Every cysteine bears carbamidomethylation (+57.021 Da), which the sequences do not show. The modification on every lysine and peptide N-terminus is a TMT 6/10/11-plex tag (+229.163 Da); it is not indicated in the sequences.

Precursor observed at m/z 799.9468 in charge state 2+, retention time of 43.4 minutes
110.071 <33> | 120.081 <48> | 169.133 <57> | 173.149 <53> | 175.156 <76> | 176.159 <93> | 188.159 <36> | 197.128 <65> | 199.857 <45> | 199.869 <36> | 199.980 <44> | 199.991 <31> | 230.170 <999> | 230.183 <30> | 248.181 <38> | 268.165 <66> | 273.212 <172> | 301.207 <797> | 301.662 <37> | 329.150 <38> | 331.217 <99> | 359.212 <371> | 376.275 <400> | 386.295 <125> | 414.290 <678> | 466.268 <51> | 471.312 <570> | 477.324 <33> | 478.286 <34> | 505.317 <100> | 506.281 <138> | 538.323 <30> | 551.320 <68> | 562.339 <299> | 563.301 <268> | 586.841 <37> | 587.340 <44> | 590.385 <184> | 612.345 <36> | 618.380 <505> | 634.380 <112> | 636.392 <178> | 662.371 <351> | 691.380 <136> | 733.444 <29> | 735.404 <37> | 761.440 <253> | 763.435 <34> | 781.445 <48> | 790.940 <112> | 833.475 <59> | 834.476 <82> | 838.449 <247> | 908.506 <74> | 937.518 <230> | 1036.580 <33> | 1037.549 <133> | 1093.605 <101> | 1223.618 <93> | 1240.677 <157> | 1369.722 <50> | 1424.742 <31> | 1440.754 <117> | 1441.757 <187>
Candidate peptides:
* EFGVVFEGEK | 99%
Elemental formula: C69[13C]8H117N13[15N]2O21
Calculated mass: 1597.8758 Da
Intensity explained: 48%
From protein: DUF4198 domain-containing protein (DQK91_11590, A0A6P1ZI31)
Residues: 63-72
Neutral mass: 1597.879 Da
Residues the ladder does not order: none
Interpreted peaks:
230.170 cleaved tag
376.275 y1
359.212 b1
662.371 b4
562.339 y3
563.301 b3
761.440 b5
838.449 y5
937.518 y6
1240.677 y9
506.281 b2
691.380 y4
1037.549 b7
790.940 parent-H2O 2+
1093.605 y8
505.317 y2
331.217 a1
1223.618 b9
908.506 b6
120.081 Imm-F
478.286 a2
1036.580 y7
733.444 a5

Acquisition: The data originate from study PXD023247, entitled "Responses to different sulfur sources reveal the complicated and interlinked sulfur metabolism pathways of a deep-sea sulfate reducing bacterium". The sample analysed here came from Oceanidesulfovibrio marinus. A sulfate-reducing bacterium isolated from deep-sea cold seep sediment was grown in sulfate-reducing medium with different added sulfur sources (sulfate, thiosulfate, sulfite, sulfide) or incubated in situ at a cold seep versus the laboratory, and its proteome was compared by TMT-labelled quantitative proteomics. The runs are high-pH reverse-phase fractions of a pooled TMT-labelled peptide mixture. Proteolysis: trypsin. Spectra were recorded on Q Exactive Plus using HCD fragmentation.